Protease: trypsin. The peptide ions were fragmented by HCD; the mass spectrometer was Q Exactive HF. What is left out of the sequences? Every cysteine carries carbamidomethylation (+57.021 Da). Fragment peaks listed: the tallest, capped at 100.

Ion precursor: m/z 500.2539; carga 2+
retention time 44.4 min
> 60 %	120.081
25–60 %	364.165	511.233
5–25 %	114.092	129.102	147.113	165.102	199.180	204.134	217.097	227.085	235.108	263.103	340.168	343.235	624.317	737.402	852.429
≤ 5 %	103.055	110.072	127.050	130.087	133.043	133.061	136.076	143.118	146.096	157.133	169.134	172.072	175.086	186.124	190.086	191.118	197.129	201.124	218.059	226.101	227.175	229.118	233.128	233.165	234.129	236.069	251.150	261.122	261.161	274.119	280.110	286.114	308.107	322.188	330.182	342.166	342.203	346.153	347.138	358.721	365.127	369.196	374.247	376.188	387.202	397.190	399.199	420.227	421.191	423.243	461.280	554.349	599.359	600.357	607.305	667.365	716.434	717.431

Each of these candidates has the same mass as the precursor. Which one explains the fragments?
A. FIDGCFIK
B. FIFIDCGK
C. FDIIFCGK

Selected: C, FDIIFCGK. Matched b and y ions per candidate: 5 for A, 5 for B and 9 for C.

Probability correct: 99%
Identified fragments:
120.081,F immonium
129.102,y1-H2O
130.087,y1-NH3
133.043,C(cam) immonium
147.113,y1
186.124,y2-H2O
199.180,int. II-CO
201.124,int. DI-CO
204.134,y2
218.059,int. CG
227.175,int. II
229.118,int. DI
233.165,int. IF-CO
235.108,a2
261.161,int. IF
263.103,b2
280.110,int. FC-CO
308.107,int. FC
342.203,int. DII
346.153,y3-H2O
347.138,y3-NH3
364.165,y3
365.127,int. FCG
374.247,int. IIF
376.188,b3
421.191,int. IFC
511.233,y4
624.317,y5
737.402,y6
852.429,y7